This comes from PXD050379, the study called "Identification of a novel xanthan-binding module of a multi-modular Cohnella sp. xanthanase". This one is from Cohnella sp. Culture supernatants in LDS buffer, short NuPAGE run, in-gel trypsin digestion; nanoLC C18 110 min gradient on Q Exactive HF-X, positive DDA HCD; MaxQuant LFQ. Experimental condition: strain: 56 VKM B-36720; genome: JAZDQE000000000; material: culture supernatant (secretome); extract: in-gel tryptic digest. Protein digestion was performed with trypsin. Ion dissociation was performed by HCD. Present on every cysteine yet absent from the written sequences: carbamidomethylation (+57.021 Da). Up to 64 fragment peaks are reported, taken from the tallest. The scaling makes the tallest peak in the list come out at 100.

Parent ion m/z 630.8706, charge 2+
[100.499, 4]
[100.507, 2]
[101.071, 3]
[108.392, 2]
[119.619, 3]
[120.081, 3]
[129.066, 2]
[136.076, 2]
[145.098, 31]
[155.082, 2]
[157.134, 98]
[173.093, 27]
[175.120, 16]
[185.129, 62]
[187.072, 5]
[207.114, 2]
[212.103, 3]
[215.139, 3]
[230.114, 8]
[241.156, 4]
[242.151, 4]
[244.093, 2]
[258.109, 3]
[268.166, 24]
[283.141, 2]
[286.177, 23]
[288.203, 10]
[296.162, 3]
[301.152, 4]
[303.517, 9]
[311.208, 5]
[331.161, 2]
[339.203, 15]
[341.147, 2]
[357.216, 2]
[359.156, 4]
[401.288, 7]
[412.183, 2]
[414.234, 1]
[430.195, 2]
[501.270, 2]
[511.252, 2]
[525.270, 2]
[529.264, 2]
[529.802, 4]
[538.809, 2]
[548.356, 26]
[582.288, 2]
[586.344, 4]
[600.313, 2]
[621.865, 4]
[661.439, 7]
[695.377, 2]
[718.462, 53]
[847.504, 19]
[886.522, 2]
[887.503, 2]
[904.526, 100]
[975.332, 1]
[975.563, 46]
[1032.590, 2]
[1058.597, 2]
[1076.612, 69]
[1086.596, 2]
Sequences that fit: {"AITAGEGIFIIR": "99%"}
Modifications: none
Theoretical neutral mass: 1259.7238 Da
Error: +2.3 ppm
Source protein: Acireductone dioxygenase (mtnD, A0ABT6TFK9)
Residues: 108-119
Neutral mass: 1259.727 Da
Matched peaks: 904.526 is y8 | 157.134 is a2 | 1076.612 is y10 | 185.129 is b2 | 718.462 is y6 | 975.563 is y9 | 145.098 is internal TA-CO | 173.093 is internal TA | 548.356 is y4 | 268.166 is b3-H2O | 286.177 is b3 | 847.504 is y7 | 175.120 is y1 | 339.203 is b4-H2O | 288.203 is y2 | 230.114 is internal TAG | 401.288 is y3 | 661.439 is y5 | 187.072 is internal GE | 529.802 is y10-H2O++ | 359.156 is internal TAGE | 586.344 is y11-H2O++ | 621.865 is p-H2O++ | 215.139 is internal IT | 258.109 is internal AGE | 101.071 is internal AG-CO | 212.103 is internal TAG-H2O | 120.081 is imm(F) | 1058.597 is y10-H2O | 538.809 is y10++ | 525.270 is b6-H2O | 155.082 is internal TA-H2O | 244.093 is internal GEG | 887.503 is y8-NH3 | 582.288 is b7-H2O | 357.216 is b4 | 129.066 is internal AG | 886.522 is y8-H2O | 695.377 is b8-H2O | 414.234 is b5